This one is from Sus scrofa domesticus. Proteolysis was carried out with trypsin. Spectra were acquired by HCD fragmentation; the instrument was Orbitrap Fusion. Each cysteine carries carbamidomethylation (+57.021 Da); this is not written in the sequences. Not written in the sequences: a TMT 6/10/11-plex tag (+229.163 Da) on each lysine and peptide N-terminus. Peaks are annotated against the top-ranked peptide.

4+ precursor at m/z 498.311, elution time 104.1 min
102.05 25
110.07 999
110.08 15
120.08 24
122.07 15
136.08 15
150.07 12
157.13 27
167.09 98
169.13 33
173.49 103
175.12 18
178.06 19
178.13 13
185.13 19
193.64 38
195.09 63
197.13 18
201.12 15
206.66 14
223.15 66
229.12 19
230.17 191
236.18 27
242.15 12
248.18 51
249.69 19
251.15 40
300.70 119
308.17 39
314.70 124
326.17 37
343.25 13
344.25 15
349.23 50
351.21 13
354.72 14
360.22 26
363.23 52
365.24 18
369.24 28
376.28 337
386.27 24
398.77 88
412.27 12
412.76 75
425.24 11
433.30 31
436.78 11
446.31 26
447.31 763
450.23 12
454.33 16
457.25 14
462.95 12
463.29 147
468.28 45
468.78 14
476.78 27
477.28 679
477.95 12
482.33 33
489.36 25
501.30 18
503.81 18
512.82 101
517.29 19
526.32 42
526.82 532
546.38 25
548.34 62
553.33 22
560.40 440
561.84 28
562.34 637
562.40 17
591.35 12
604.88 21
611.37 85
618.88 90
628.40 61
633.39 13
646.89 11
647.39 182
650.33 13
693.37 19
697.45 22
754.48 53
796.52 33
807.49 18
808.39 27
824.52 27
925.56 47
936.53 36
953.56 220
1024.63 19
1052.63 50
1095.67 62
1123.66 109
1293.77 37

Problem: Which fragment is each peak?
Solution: 376.28 -> y1 +K, 447.31 -> y2 +A, 560.40 -> y3 +L, 697.45 -> y4 +H, 349.23 -> y4^2+, 754.48 -> y5 +G, 633.39 -> y10^2+, 386.27 -> b1 +R, 193.64 -> b1^2+, 628.40 -> b3 +IE, 314.70 -> b3^2+, 363.23 -> b4^2+ +P, 824.52 -> b5 +V, 412.76 -> b5^2+, 953.56 -> b6 +E, 477.28 -> b6^2+, 1052.63 -> b7 +V, 526.82 -> b7^2+, 1123.66 -> b8 +A, 562.34 -> b8^2+, 618.88 -> b9^2+ +L, 1293.77 -> b10 +G, 647.39 -> b10^2+, 482.33 -> b2-NH3, 611.37 -> b3-NH3, 354.72 -> b4-NH3^2+, 807.49 -> b5-NH3, 936.53 -> b6-NH3, 468.28 -> b6-H2O^2+, 553.33 -> b8-H2O^2+, 796.52 -> a5, 925.56 -> a6, 1024.63 -> a7, 1095.67 -> a8, 157.13 -> internal AL-CO, 167.09 -> internal GH-CO, 169.13 -> internal PV-CO, 185.13 -> internal AL, 195.09 -> internal GH, 197.13 -> internal PV, 201.12 -> internal VE-CO, 223.15 -> internal HL-CO, 229.12 -> internal VE, 242.15 -> internal ALG, 251.15 -> internal HL, 308.17 -> internal LGH, 326.17 -> internal EPV, 425.24 -> internal PVEV, 102.05 -> E immonium, 110.07 -> H immonium, 230.17 -> tag ion

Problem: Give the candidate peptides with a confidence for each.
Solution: RIEPVEVALGHLAK
Est. probability: 99%

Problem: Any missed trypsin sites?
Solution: missed=1; after R1.

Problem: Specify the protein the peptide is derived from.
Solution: Titin (A0A8D0P1X1), residues 4446 to 4459 (shared; other genes: 17).

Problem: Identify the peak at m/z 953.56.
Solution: mz=953.56; ion=b6; description=the first 6 residues (RIEPVE), charge 1+

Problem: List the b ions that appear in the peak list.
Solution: b1, b3, b4, b5, b6, b7, b8, b9 and b10.